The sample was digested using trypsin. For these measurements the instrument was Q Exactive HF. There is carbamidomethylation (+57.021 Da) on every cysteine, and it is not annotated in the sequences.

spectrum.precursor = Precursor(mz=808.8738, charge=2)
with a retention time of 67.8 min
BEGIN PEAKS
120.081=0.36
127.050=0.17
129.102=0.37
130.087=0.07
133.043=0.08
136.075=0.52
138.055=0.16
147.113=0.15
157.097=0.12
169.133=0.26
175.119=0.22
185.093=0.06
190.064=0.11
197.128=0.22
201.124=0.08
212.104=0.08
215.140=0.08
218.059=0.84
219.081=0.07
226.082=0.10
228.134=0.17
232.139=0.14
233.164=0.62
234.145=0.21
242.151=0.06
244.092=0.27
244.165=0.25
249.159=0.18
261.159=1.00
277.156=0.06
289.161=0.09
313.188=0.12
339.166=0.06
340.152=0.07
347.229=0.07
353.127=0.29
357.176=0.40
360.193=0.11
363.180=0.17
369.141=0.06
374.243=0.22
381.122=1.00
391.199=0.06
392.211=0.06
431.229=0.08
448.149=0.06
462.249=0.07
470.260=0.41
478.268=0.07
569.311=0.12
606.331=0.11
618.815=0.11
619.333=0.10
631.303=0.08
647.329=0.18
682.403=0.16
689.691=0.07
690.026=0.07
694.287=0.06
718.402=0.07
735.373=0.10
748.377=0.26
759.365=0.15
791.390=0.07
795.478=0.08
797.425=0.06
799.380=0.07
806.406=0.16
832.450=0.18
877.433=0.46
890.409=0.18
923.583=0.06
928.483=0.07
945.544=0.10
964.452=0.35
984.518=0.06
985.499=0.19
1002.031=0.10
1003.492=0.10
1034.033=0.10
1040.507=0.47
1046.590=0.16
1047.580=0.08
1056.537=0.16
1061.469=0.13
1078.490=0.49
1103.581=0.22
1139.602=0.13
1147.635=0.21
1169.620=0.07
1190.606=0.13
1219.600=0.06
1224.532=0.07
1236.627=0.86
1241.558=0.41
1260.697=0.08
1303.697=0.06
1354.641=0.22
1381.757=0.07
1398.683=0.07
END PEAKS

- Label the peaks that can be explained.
  y(1) +K at 147.113, y(2) +S at 234.145, y(3) +I at 347.229, y(4) +M at 478.268, y(5) +Q at 606.331, y(6) +E at 735.373, y(7) +A at 806.406, y(9) +YA at 1040.507, y(11) +PV at 1236.627, y(11)++ at 618.815, b(2) +CG at 218.059, b(3) +Y at 381.122, y(1)-H2O at 129.102, y(1)-NH3 at 130.087, y(11)-NH3 at 1219.600, a(1) at 133.043, a(2) at 190.064, a(3) at 353.127, internal-YPV at 360.193, internal-PVYA at 431.229, Imm-Y at 136.075

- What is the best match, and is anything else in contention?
  CGYPVYAAEQMISK (99%)
Apparently also in the isolation window: LFLYNSETGQVMGR/2 at m/z 807.90, with y(1) at 175.119, y(2) at 232.139, b(2) at 261.159, y(3) at 363.180, b(3) at 374.243, y(4) at 462.249, y(6) at 647.329, y(7) at 748.377, y(9) at 964.452, y(10) at 1078.490, y(11) at 1241.558, y(12) at 1354.641